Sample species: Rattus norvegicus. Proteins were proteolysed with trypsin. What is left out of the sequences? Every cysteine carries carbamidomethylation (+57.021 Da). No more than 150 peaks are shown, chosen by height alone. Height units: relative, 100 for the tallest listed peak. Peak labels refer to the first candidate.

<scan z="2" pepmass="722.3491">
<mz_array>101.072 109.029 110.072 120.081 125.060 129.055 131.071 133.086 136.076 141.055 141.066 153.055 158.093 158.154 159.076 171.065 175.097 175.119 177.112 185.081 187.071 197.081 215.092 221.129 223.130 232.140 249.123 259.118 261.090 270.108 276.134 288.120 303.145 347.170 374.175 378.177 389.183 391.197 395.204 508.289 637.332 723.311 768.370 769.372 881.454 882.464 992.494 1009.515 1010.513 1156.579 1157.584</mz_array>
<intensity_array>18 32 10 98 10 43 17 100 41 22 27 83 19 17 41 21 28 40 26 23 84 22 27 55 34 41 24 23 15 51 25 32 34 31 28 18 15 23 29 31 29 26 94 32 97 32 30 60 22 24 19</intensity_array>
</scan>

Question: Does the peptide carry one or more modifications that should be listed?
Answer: The answer is no.

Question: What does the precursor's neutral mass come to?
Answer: 1442.684 Da; that is (m/z − 1.00728) times 2.

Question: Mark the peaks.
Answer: 175.12 (y1), 232.14 (y2), 395.20 (y3), 508.29 (y4), 637.33 (y5), 768.37 (y6), 881.45 (y7), 1009.52 (y8), 1156.58 (y9), 187.07 (b2), 288.12 (b3), 158.09 (y1-NH3), 378.18 (y3-NH3), 992.49 (y8-NH3), 270.11 (b3-H2O), 159.08 (a2), 221.13 (TF-CO internal), 249.12 (TF internal), 261.09 (ME internal), 276.13 (FQ internal), 374.18 (LME internal), 101.07 (immonium Q), 120.08 (immonium F), 136.08 (immonium Y), 769.37 (y6 isotope), 882.46 (y7 isotope), 1010.51 (y8 isotope), 1157.58 (y9 isotope)

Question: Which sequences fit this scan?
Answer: GETFQLMELYGR [0.99]

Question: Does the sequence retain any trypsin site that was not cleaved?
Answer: No missed cleavages.

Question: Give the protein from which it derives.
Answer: Alpha-2u globulin (Mup4l4, F7EMS3), residues 130 to 141 (not unique: other genes encoding it, 5).

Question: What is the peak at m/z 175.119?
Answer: That peak, m/z 175.119, is y1: the last residue (R), charge 1+.